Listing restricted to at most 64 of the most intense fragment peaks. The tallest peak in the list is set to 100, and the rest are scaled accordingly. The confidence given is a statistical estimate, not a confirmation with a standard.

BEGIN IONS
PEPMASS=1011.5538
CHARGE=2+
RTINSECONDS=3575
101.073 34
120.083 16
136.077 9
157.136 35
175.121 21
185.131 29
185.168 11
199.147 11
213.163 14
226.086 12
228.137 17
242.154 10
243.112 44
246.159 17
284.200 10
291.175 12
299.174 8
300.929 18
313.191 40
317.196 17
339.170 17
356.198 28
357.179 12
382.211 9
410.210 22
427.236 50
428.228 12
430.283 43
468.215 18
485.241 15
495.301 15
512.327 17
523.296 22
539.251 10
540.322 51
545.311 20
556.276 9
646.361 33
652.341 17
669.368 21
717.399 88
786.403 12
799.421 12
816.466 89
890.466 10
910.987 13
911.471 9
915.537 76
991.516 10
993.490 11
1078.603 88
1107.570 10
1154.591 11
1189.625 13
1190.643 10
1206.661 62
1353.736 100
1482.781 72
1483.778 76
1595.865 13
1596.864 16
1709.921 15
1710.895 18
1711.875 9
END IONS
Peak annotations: 101.073 = Imm-Q; 120.083 = Imm-F; 136.077 = Imm-Y; 157.136 = a(2); 175.121 = y(1); 185.131 = b(2); 199.147 = int(VV); 228.137 = int(NL); 242.154 = int(IQ); 243.112 = int(QN); 246.159 = y(2); 313.191 = b(3); 317.196 = y(3); 339.170 = int(NLE-H2O); 356.198 = int(IQN); 357.179 = int(NLE); 410.210 = b(4)-NH3; 427.236 = b(4); 430.283 = y(4); 485.241 = int(QNLE); 512.327 = a(5); 523.296 = b(5)-NH3; 540.322 = b(5); 545.311 = y(5); 646.361 = y(6); 652.341 = b(6)-NH3; 669.368 = b(6); 717.399 = y(7); 816.466 = y(8); 915.537 = y(9); 1078.603 = y(10); 1107.570 = b(9); 1206.661 = y(11); 1353.736 = y(12); 1482.781 = y(13); 1483.778 = y(13)+i; 1595.865 = y(14); 1596.864 = y(14)+i; 1709.921 = y(15)
Hits:
1. AIQNLEFQYVVATDLAAR | 0.99
Modified residues: none
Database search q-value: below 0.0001
Protein's organism: Leuconostoc gelidum
Order not fixed by the main ion series: A1-I2

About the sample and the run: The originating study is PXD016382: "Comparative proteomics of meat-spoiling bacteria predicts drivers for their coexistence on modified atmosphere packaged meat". The enzyme used for digestion was trypsin. How were the spectra acquired? On Q Exactive HF-X, using HCD.